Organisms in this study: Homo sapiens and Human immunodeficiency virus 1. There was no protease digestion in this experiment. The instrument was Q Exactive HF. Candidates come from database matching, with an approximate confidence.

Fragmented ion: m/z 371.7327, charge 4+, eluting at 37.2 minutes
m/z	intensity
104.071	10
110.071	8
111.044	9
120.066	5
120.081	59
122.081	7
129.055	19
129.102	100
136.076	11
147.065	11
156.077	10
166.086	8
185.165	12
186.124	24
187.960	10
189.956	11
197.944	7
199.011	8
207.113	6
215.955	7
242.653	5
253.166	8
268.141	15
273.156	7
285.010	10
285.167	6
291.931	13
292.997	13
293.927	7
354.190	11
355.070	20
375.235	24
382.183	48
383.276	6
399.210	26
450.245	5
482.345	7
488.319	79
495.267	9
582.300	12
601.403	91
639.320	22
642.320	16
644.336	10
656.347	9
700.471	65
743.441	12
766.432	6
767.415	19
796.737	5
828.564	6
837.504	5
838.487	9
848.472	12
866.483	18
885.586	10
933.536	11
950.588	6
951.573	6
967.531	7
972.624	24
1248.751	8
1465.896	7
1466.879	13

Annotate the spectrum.
120.066 y1 +T
375.235 y3 +RV
488.319 y4 +L
601.403 y5 +I
700.471 y6 +V
828.564 y7 +K
885.586 y8 +G
972.624 y9 +S
285.167 b2 +QR
399.210 b3 +N
656.347 b6 +LSG
268.141 b2-NH3
382.183 b3-NH3
495.267 b4-NH3
582.300 b5-NH3
639.320 b6-NH3
766.432 b7-H2O
767.415 b7-NH3
866.483 b8-NH3
1248.751 b11-NH3
186.124 internal GK
273.156 internal SGK
383.276 internal ILR
482.345 internal VILR

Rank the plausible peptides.
QRNLSGKVILRVT - 99%